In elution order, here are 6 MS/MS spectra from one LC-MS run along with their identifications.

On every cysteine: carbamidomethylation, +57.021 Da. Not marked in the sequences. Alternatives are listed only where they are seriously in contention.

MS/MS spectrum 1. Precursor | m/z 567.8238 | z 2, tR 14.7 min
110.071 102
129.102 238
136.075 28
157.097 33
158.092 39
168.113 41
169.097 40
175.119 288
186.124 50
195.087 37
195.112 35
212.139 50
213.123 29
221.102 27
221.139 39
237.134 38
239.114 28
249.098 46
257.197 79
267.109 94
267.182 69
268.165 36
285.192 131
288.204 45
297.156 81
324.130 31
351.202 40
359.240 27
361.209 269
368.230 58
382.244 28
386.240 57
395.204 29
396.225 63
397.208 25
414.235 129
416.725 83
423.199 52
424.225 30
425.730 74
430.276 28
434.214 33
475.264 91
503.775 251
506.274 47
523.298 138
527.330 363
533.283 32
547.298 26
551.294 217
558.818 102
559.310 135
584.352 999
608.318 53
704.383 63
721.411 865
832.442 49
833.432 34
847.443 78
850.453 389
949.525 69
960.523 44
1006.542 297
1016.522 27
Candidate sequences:
#1 KGVEHGPAAIR, almost certain, 99%
Modified residues: none | Source protein: Arginase-2, mitochondrial (ARG2, P78540)
Peaks accounted for:
y1 +R 175.119
y2 +I 288.204
y3 +A 359.240
y4 +A 430.276
y5 +P 527.330
y6 +G 584.352
y7 +H 721.411
y7^2+ 361.209
y8 +E 850.453
y8^2+ 425.730
y9 +V 949.525
y9^2+ 475.264
y10 +G 1006.542
y10^2+ 503.775
b2 +KG 186.124
b3 +V 285.192
b4 +E 414.235
b5 +H 551.294
b6 +G 608.318
b9 +PAA 847.443
b9^2+ 424.225
b10 +I 960.523
y1-NH3 158.092
y7-NH3 704.383
y8-H2O 832.442
y8-NH3 833.432
y8-H2O^2+ 416.725
b2-H2O 168.113
b2-NH3 169.097
b3-H2O 267.182
b3-NH3 268.165
b4-H2O 396.225
b4-NH3 397.208
b5-H2O 533.283
a3 257.197
a4 386.240
a5 523.298
p-H2O^2+ 558.818
p-NH3^2+ 559.310
int. GV-CO 129.102
int. GV 157.097
int. HG 195.087
int. EH-CO 239.114
int. EH-H2O 249.098
int. EH 267.109
int. GPAA 297.156
int. EHG 324.130
int. GVEH 423.199
H immonium 110.071

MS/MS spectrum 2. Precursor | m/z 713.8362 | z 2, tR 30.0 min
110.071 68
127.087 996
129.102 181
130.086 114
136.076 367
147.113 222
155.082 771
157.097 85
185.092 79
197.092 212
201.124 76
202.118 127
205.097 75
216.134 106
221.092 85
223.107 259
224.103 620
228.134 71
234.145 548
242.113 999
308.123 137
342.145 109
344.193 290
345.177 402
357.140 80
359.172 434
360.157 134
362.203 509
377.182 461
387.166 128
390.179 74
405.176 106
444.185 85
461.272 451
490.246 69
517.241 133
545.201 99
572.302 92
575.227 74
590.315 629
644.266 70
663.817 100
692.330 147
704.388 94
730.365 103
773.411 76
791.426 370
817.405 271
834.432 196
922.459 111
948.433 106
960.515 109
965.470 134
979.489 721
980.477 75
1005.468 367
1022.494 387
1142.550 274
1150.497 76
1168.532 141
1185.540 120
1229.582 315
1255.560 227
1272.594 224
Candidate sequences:
#1 GPSYGMSR(+0.98)EVQSK, almost certain, 99%
Modified residues: citrullination on R8 | Source protein: Transgelin (TAGLN, Q01995)
Peaks accounted for:
y1 +K 147.113
y2 +S 234.145
y3 +Q 362.203
y4 +V 461.272
y5 +E 590.315
y7 +SR(+0.98) 834.432
y8 +M 965.470
y9 +G 1022.494
y11 +SY 1272.594
b2 +GP 155.082
b3 +S 242.113
b4 +Y 405.176
y1-H2O 129.102
y1-NH3 130.086
y2-H2O 216.134
y3-H2O 344.193
y3-NH3 345.177
y5-H2O 572.302
y7-NH3 817.405
y9-NH3 1005.468
y10-NH3 1168.532
y11-NH3 1255.560
b3-H2O 224.103
b4-H2O 387.166
b5-H2O 444.185
b6-H2O 575.227
a2 127.087
a4 377.182
int. PS-CO 157.097
int. PS 185.092
int. YG 221.092
int. VQ 228.134
int. SYG 308.123
Y immonium 136.076

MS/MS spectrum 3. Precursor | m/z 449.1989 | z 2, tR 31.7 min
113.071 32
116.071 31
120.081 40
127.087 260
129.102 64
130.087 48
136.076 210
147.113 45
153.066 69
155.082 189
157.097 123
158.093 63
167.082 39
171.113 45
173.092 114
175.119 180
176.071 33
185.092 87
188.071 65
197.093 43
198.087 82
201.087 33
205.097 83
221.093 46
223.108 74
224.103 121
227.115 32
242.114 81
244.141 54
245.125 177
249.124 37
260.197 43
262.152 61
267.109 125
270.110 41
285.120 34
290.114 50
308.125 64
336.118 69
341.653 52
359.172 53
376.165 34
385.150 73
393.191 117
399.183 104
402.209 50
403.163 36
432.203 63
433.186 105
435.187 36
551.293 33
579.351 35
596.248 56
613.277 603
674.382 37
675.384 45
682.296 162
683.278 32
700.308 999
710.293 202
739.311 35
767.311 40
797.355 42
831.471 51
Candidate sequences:
#1 (+43.01)-GPSYGMSR, almost certain, 99%
Modified residues: carbamylation on the N-terminus | Source protein: Transgelin (TAGLN, Q01995)
Peaks accounted for:
y1 +R 175.119
y2 +S 262.152
y3 +M 393.191
y5 +YG 613.277
y6 +S 700.308
y7 +P 797.355
y7^2+ 399.183
b2 +(+43.01)-GP 198.087
b3 +S 285.120
y1-NH3 158.093
y2-H2O 244.141
y2-NH3 245.125
y3-NH3 376.165
y4-H2O 432.203
y4-NH3 433.186
y5-NH3 596.248
y6-H2O 682.296
y6-NH3 683.278
y6-H2O^2+ 341.653
b3-H2O 267.109
int. PS-CO 157.097
int. PS-H2O 167.082
int. PS 185.092
int. YG 221.093
int. SYG-H2O 290.114
int. SYG 308.125
Y immonium 136.076

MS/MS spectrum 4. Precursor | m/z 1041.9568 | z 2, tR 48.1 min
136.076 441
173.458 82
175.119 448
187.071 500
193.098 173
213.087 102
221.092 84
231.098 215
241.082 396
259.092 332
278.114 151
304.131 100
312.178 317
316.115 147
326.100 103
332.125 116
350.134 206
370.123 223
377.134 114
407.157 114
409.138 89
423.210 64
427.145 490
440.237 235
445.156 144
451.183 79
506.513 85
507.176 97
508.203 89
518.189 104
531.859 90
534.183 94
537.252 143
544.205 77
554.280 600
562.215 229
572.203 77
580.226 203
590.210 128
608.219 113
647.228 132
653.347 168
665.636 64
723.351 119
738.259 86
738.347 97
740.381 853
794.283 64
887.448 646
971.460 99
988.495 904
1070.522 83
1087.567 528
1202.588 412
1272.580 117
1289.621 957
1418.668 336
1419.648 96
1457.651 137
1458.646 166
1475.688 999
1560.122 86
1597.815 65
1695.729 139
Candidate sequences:
#1 EEEGYGESDVTFSVNQHR, almost certain, 99%
Modified residues: none | Source protein: Synemin (SYNM, O15061)
Peaks accounted for:
y1 +R 175.119
y2 +H 312.178
y3 +Q 440.237
y4 +N 554.280
y5 +V 653.347
y6 +S 740.381
y7 +F 887.448
y8 +T 988.495
y9 +V 1087.567
y10 +D 1202.588
y11 +S 1289.621
y12 +E 1418.668
y13 +G 1475.688
y13^2+ 738.347
b2 +EE 259.092
b4 +EG 445.156
b5 +Y 608.219
b7 +GE 794.283
y3-NH3 423.210
y4-NH3 537.252
y6-NH3 723.351
y8-NH3 971.460
b2-H2O 241.082
b3-H2O 370.123
b4-H2O 427.145
b5-H2O 590.210
b6-H2O 647.228
a2 231.098
a5 580.226
int. EG 187.071
int. GY-CO 193.098
int. GY 221.092
int. GYG 278.114
int. EEG 316.115
int. EGY-H2O 332.125
int. EGY 350.134
int. EGYG 407.157
Y immonium 136.076

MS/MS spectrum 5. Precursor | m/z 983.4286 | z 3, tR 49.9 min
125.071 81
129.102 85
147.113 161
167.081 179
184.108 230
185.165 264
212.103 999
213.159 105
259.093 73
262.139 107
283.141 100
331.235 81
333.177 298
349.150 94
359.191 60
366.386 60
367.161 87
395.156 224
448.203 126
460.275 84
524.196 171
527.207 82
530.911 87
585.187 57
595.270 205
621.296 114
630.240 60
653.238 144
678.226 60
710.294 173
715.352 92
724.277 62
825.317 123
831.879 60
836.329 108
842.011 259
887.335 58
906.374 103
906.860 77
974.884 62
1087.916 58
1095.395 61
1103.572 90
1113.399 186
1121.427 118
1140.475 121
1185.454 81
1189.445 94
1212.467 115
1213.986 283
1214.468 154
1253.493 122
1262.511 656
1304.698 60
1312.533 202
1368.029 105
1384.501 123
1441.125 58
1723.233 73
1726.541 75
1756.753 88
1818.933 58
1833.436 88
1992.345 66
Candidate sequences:
#1 LVPNPGQEDADRDGVGDVCQDDFDADK via the M+1 peak, highly likely, 90%
Modified residues: only the fixed ones | Source protein: Cartilage oligomeric matrix protein (COMP, P49747)
Peaks accounted for:
y1 +K 147.113
y2 +D 262.139
y3 +A 333.177
y4 +D 448.203
y5 +F 595.270
y6 +D 710.294
y7 +D 825.317
y9 +CQ 1113.399
y10 +V 1212.467
y16^2+ 906.374
y20^2+ 1121.427
y21^2+ +Q 1185.454
y22^2+ +G 1213.986
y23^2+ +P 1262.511
b2 +LV 213.159
y1-H2O 129.102
y9-H2O 1095.395
y23-H2O^2+ 1253.493
a2 185.165
int. PGQ 283.141
int. PGQED 527.207

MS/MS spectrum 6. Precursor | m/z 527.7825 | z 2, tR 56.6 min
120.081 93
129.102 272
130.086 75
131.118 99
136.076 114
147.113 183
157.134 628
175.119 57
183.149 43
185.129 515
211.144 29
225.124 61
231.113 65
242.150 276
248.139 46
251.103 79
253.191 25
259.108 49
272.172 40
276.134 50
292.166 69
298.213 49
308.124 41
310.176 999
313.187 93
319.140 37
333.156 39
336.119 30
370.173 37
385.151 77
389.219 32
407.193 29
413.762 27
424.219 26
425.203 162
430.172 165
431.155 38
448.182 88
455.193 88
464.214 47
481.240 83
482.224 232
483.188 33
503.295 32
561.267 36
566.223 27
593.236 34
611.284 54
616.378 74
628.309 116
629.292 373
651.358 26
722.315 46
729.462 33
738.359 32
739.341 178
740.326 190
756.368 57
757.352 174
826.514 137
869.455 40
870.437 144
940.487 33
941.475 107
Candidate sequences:
#1 LAIQFGN(+0.98)YK, almost certain, 98%
Modified residues: deamidation on N7 | Source protein: Biglycan (BGN, P21810)
Peaks accounted for:
y1 +K 147.113
y2 +Y 310.176
y3 +N(+0.98) 425.203
y4 +G 482.224
y5 +F 629.292
y6 +Q 757.352
y7 +I 870.437
y8 +A 941.475
b2 +LA 185.129
b3 +I 298.213
y1-H2O 129.102
y1-NH3 130.086
y2-H2O 292.166
y3-H2O 407.193
y4-H2O 464.214
y6-NH3 740.326
a2 157.134
int. IQ 242.150
int. QF-CO 248.139
int. QF 276.134
int. AIQ 313.187
int. QFG 333.156
int. GN(+0.98)Y 336.119
int. IQF 389.219
int. QFGN(+0.98) 448.182
int. FGN(+0.98)Y 483.188
F immonium 120.081
Y immonium 136.076

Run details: Taxon: Homo sapiens. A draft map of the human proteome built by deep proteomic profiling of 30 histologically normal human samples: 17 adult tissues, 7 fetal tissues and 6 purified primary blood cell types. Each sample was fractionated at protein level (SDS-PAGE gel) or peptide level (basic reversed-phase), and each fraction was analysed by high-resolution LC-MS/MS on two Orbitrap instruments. The sample: clinical group: histologically normal; time: adult; material: prostate; extract: basic reversed-phase peptide fractionation; method: basic reversed-phase fractionation, LTQ Orbitrap Elite; fraction: 19. The digest was prepared with trypsin. The peptide ions were fragmented by HCD.